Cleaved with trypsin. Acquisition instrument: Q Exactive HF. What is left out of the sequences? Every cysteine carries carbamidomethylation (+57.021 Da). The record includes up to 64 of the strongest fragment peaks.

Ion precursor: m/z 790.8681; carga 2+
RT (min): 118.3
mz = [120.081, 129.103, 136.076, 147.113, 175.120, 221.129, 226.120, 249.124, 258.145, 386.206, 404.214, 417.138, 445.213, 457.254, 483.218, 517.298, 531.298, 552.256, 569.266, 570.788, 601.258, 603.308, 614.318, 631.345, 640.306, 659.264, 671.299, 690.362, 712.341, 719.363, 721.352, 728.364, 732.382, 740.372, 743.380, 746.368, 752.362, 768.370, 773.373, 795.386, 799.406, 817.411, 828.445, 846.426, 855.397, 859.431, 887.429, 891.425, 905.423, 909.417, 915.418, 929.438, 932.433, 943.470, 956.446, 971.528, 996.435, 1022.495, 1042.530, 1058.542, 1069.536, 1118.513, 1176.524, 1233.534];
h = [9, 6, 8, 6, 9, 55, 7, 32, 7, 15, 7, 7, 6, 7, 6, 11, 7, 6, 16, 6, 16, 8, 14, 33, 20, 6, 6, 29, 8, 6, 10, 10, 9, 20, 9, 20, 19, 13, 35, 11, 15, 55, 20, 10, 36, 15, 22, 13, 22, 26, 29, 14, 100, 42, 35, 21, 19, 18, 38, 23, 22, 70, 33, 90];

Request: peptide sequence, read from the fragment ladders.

The precursor is at m/z 790.8681, its charge is 2+, and its neutral mass is 1579.722 Da.

y fragments, read from the C-terminus, starting with one water and one proton (19.018):
y1 147.113: +128.095 = K
y3 404.214: +257.101 = a gap (could be A + W, or C(+57.02) + P, or E + Q, in either order)
y4 517.298: +113.084 = L/I
y5 631.345: +114.047 = N
y6 746.368: +115.023 = D
y7 817.411: +71.043 = A
y8 932.433: +115.022 = D
y9 1118.513: +186.080 = W
y10 1233.534: +115.021 = D
The last y ion falls 347.19 short of MH+, which corresponds to an unassigned stretch

Result: [gap 347.19]DWDADNL[gap 257.101]K, incomplete where a mass is shown. L is written for L/I.

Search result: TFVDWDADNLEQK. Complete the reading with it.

Gap 347.19 -> TFV (347.185)
Gap 257.101 -> EQ (257.101)
The peptide's calculated mass is 1579.715 Da.

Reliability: very strong
Annotation: y8 = 932.433 | y10 = 1233.534 | y9 = 1118.513 | a2 = 221.129 | y7 = 817.411 | y5 = 631.345 | b2 = 249.124 | y6 = 746.368 | y3-18 = 386.206 | y5-17 = 614.318 | y4 = 517.298 | y6-18 = 728.364 | immonium F = 120.081 | int DWD = 417.138 | y2-17 = 258.145 | y3 = 404.214 | y1-18 = 129.103 | y1 = 147.113 | b4-18 = 445.213